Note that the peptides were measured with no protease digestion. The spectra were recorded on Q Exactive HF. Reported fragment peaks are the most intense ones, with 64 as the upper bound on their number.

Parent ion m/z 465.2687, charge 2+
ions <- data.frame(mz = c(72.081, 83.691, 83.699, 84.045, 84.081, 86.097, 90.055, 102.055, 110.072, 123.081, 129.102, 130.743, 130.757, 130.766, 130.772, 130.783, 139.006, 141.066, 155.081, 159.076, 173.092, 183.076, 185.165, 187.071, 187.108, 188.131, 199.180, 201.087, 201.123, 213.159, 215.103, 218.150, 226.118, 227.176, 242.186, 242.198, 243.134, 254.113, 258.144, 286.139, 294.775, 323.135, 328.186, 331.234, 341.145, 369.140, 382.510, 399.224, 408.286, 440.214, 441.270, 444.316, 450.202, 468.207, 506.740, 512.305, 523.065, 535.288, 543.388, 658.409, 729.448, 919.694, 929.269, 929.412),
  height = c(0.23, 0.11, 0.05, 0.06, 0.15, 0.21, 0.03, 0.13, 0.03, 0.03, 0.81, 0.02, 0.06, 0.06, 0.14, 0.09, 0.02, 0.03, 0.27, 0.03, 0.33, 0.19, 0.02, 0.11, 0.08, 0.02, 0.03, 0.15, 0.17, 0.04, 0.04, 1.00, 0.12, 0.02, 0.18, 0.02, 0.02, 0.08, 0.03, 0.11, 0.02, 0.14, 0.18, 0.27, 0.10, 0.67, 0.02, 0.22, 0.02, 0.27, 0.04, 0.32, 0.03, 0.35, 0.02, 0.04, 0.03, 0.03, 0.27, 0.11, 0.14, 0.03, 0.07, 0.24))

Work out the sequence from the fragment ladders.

The precursor at m/z 465.2687, charge 2+, has a neutral mass of 928.523 Da.

Series: y; read from: C-terminus; start: water plus a proton (19.018):
y1 90.055: +71.037 = A
y2 218.150: +128.095 = K
y3 331.234: +113.084 = L/I
y4 444.316: +113.082 = L/I
y5 543.388: +99.072 = V
y6 658.409: +115.021 = D
y7 729.448: +71.039 = A
Gap between the last y ion and the whole peptide (MH+): 200.08 = a gap (could be A + E, in either order)

Together the steps give [gap 200.08]ADVLLKA, with each open stretch written as its mass. Any L could be I.

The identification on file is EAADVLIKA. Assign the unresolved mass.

EA weighs 200.080, for the gap of 200.08.
Total: 928.523 Da calculated, 928.523 Da from the precursor.

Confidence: high, 99%
Annotated peaks:
218.150: y2
369.140: b4-18
468.207: b5-18
173.092: a2
444.316: y4
331.234: y3
543.388: y5
72.081: immonium V
399.224: int. ADVL
86.097: immonium L/I
183.076: b2-18
242.186: int. IK
328.186: int. DVL
201.123: y2-17
201.087: b2
84.081: immonium K-17
729.448: y7
102.055: a1
187.071: int. AD
286.139: int. ADV
658.409: y6
254.113: b3-18
187.108: int. DV-28
84.045: immonium E-18
213.159: int. VL
441.270: int. DVLI
215.103: int. DV
90.055: y1
159.076: int. AD-28
199.180: int. LI-28
227.176: int. LI
185.165: int. VL-28